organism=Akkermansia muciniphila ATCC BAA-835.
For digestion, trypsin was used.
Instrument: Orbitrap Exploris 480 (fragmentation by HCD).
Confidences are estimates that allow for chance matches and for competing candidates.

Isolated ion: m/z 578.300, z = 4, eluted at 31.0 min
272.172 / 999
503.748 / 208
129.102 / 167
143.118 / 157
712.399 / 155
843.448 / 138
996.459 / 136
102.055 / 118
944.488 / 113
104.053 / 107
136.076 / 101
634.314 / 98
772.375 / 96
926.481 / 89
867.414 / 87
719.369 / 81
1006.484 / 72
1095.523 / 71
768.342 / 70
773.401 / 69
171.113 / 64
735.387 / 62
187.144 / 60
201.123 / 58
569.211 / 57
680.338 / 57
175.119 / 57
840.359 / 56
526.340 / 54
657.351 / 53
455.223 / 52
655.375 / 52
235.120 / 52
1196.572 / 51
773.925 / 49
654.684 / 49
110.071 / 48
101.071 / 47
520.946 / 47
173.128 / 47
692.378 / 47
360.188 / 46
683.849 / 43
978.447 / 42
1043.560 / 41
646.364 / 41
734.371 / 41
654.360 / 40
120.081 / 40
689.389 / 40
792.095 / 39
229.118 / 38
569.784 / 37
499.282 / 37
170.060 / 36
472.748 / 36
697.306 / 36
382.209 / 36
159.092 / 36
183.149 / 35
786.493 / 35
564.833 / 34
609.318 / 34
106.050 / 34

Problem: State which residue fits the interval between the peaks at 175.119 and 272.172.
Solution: Gap of 97.053 observed, consistent with residue mass 97.053 for proline (P).

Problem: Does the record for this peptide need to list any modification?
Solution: No, none to report.

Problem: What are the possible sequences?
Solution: KGINLEGMTVEVAKHMNADPR
Confidence: 99%

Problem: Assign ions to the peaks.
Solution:
  102.055 E immonium
  104.053 M immonium
  110.071 H immonium
  143.118 internal GI-CO
  171.113 internal GI
  173.128 internal TV-CO
  175.119 y1
  201.123 internal TV
  229.118 internal VE
  272.172 y2
  472.748 b9++
  503.748 y18++++
  526.340 b5
  569.784 y10++
  634.314 y11++
  655.375 b6
  680.338 b19+++
  683.849 y12++
  712.399 b7
  734.371 y13++
  843.448 b8
  926.481 b9-H2O
  944.488 b9
  1006.484 y18++
  1043.560 b10